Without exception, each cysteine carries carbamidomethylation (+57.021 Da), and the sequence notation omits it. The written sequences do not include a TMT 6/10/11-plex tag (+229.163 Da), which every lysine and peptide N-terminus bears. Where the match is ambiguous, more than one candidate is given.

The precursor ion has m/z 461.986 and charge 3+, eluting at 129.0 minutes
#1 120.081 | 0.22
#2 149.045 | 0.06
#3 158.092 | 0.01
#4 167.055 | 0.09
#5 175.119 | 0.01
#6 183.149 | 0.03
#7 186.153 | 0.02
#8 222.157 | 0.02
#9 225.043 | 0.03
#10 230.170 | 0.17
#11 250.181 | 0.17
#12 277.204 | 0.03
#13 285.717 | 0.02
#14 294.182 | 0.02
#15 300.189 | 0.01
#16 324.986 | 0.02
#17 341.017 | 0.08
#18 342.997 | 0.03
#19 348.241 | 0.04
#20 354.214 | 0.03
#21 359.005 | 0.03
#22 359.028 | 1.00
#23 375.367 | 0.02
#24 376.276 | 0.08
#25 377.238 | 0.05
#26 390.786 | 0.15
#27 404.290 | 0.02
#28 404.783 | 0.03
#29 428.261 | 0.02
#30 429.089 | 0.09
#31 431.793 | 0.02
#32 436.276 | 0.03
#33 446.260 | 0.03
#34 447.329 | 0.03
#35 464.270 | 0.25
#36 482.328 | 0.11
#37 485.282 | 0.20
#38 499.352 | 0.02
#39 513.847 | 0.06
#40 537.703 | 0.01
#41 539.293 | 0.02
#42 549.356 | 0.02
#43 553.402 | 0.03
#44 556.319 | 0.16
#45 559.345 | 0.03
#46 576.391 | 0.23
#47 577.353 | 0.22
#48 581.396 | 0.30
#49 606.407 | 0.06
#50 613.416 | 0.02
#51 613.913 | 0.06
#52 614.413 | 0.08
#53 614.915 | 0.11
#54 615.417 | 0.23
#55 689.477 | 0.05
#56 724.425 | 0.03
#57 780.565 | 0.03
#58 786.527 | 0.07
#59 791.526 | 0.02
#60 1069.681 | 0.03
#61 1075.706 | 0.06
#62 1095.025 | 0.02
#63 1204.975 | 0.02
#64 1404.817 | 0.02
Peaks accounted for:
| m/z | ion |
|---|---|
| 230.170 | cleaved tag |
| 250.181 | b2 2+ |
| 348.241 | b4 2+ |
| 376.276 | y1 |
| 404.783 | b5 2+ |
| 482.328 | b2-NH3 |
| 499.352 | b2 |
| 576.391 | y3 |
| 581.396 | b3-NH3 |
| 689.477 | y4 |
| 786.527 | y5 |
| 791.526 | b5-NH3 |
Top candidate: LRVPILSK [98%]
Matched intensity: 24%; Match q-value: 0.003; Order taken from the database: L1-R2, L6-S7

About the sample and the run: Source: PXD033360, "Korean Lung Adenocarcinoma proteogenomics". The sample derives from Homo sapiens. The sample: material: lung tissue; clinical group: never-smoker lung adenocarcinoma without EGFR or ALK alteration; extract: tryptic peptides, high-pH reversed-phase fraction, global proteome; fraction: 12. The protease here was trypsin. The mass spectrometer used was Q Exactive, with HCD as the fragmentation method.